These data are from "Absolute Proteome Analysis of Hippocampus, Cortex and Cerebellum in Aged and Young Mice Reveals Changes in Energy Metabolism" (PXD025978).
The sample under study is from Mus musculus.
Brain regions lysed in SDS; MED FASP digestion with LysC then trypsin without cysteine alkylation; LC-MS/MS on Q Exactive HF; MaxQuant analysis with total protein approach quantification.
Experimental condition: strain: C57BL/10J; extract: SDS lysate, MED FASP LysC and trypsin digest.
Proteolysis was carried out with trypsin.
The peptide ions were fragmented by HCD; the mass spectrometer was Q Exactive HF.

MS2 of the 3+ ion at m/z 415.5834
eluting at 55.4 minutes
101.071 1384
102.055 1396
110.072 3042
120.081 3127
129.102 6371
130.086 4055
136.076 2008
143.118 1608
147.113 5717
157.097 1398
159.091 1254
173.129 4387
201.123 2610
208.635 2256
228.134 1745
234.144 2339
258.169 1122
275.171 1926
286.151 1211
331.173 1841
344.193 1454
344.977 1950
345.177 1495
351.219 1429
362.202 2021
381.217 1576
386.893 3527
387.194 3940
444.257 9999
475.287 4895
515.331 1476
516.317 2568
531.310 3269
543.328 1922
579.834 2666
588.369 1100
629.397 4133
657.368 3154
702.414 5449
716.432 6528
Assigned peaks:
m/z 147.11: y1 +K
m/z 234.14: y2 +S
m/z 362.20: y3 +Q
m/z 475.29: y4 +L
m/z 588.37: y5 +L
m/z 702.41: y7 +GG
m/z 331.17: b3 +SRS
m/z 444.26: b4 +I
m/z 543.33: b5 +V
m/z 657.37: b7 +GG
m/z 129.10: y1-H2O
m/z 130.09: y1-NH3
m/z 344.19: y3-H2O
m/z 345.18: y3-NH3
m/z 515.33: a5
m/z 228.13: int(GGL)
m/z 101.07: Imm-Q
Leading candidate: SRSIVGGLLQSK 99%
Mass error: +2.8 ppm | Share of listed intensity explained: 49% | Cleavages seen: 8 of 11 | Taxon: Mus musculus | Order not fixed by the main ion series: S1-S3